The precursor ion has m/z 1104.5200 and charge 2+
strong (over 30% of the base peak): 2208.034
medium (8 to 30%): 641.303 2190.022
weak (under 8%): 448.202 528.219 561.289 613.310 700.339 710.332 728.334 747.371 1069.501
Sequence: EGFGHLSPTGTTEFWLGN(deam)EK (high)
Modifications: deamidation on N18
Theoretical neutral mass: 2207.0171 Da
Mass error: +3.8 ppm
Matched intensity: 90%
Bonds covered: 6 of 19
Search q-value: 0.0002
Matched peaks: y4 at 448.202; b5 at 528.219; y5 at 561.289; a6 at 613.310; b6 at 641.303; a7 at 700.339; b7-H2O at 710.332; b7 at 728.334; y6 at 747.371; parent at 2208.034

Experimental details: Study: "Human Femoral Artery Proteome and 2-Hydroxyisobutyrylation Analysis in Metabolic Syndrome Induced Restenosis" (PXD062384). The analysed material came from Homo sapiens. Proteins were cut into peptides with trypsin. Acquisition was done on timsTOF Pro. Where isotope peaks gave a fragment's charge, it was converted to its singly charged m/z.